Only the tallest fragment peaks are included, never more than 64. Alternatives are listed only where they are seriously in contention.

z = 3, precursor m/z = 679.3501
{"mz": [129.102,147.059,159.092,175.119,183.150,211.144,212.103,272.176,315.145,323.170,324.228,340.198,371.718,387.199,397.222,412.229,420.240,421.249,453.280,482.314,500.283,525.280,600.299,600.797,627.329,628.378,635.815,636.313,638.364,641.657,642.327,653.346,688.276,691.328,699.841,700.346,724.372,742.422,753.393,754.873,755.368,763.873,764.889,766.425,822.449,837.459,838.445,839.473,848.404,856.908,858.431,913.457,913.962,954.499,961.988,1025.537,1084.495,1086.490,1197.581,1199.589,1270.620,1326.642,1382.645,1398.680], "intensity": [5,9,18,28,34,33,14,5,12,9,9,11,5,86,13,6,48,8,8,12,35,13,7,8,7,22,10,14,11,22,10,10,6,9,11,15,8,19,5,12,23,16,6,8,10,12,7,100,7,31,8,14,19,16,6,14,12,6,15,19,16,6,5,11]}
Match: LPLWQQAC[+71.0371]ADPNKIPDR [0.90]
PTMs: propionamide on C8
Precursor mass error: -1.2 ppm
Matched intensity: 84%
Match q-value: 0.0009
Observed mass: 2035.028 Da
Order taken from the database: P15-D16
Labelled peaks: y1 (175.119); y3 (387.199); y4 (500.283); y5 (628.378); y6 (742.422); y6 2+ (371.718); y7 (839.473); y7 2+ (420.240); y8 (954.499); y9 (1025.537); y10 (1199.589); y10 2+ (600.299); y11 (1270.620); y11 2+ (635.815); y12 (1398.680); y12 2+ (699.841); y13 2+ (763.873); y14 2+ (856.908); y15 2+ (913.457); y16 2+ (961.988); y16 3+ (641.657); b2 (211.144); b3 (324.228); b5 (638.364); b6 (766.425); b7 (837.459); b10 (1197.581); y7-NH3 (822.449); y12-NH3 2+ (691.328); y13-H2O 2+ (754.873); y14-NH3 2+ (848.404); a2 (183.150); int(PN) (212.103); int(WQ) (315.145); int(PNK) (340.198); int(PLW) (397.222); int(PNKI) (453.280); int(PLWQ) (525.280); int(PLWQQ) (653.346); W immonium (159.092); y10 2+ M+1 (600.797); y11 2+ M+1 (636.313); y12 2+ M+1 (700.346); y15 2+ M+1 (913.962)

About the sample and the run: The sample material stems from Rattus norvegicus. Cleaved with trypsin. Fragmentation by HCD; spectra measured on Orbitrap Exploris 480.